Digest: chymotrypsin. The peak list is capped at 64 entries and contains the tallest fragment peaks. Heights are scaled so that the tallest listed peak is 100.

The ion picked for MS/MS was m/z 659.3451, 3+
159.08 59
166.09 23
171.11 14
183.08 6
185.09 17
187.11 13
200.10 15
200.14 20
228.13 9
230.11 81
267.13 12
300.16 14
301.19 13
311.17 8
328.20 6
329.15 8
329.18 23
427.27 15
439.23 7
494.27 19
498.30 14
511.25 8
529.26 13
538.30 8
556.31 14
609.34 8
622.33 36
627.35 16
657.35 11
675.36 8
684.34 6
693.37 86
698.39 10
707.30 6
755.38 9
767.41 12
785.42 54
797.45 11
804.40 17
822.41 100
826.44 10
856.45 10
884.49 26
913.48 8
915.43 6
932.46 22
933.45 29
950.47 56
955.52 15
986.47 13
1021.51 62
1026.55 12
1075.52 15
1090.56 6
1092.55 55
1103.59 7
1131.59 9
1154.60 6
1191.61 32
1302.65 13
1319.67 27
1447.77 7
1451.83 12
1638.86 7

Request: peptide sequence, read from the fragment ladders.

Given a precursor m/z of 659.3451 and a charge of 3+, the neutral mass equals 1975.013 Da.

y series from the C-terminal end, starting value H2O + H+ (19.018):
y1 166.09: +147.07 = F
y2 267.13: +101.04 = T
y4 494.27: +227.14 = maybe A + R, or L/I + N, or Q + V; order not shown
y5 622.33: +128.06 = Q
y6 693.37: +71.04 = A
y7 822.41: +129.04 = E
y8 950.47: +128.06 = Q
y9 1021.51: +71.04 = A
y10 1092.55: +71.04 = A
y11 1191.61: +99.06 = V
y12 1319.67: +128.06 = Q
y13 1447.77: +128.10 = K
End of the y ladder to MH+: 528.25 = a gap (residues unknown)

Starting from a proton (1.007), the b series reads from the N-terminus:
b2 159.08: +158.07 = maybe A + S, or G + T; order not shown
b3 230.11: +71.03 = A
b4 329.18: +99.07 = V
b6 529.26: +200.08 = maybe A + E; order not shown
b7 657.35: +128.09 = K
b8 785.42: +128.07 = Q
b9 884.49: +99.07 = V
b10 955.52: +71.03 = A
b11 1026.55: +71.03 = A
b(n) 1638.86: +612.31 = a gap (residues unknown)
Last b -> MH+ - H2O (whole peptide): 319.15 = maybe R + Y; order not shown

Joining the ladders at b 1638.86 and y 494.27: 156.10 = R
Joining the ladders at b 1638.86 and y 267.13: 71.04 = A

What the steps support is (158.07 Da)AV(200.08 Da)KQVAAQEAQRATF; they leave the rest open.

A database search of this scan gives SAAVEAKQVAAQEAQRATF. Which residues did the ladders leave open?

The gap of 158.07 is SA, calculated 158.069.
The gap of 200.08 is EA, calculated 200.080.
Calculated mass 1975.012 Da; observed 1975.013 Da.

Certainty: 99%
Annotation: 159.08 [b2], 166.09 [y1], 171.11 [AV internal], 200.10 [AQ internal], 200.14 [AK internal], 228.13 [QV internal], 230.11 [b3], 267.13 [y2], 300.16 [AVE internal], 301.19 [a4], 311.17 [b4-H2O], 328.20 [AKQ internal], 329.15 [AQE internal], 329.18 [b4], 427.27 [AKQV internal], 494.27 [y4], 511.25 [y9++], 529.26 [b6], 622.33 [y5], 657.35 [b7], 675.36 [y6-H2O], 693.37 [y6], 767.41 [b8-H2O], 785.42 [b8], 804.40 [y7-H2O], 822.41 [y7], 884.49 [b9], 932.46 [y8-H2O], 933.45 [y8-NH3], 950.47 [y8], 955.52 [b10], 1021.51 [y9], 1026.55 [b11], 1075.52 [y10-NH3], 1092.55 [y10], 1191.61 [y11], 1302.65 [y12-NH3], 1319.67 [y12], 1447.77 [y13], 1638.86 [b16]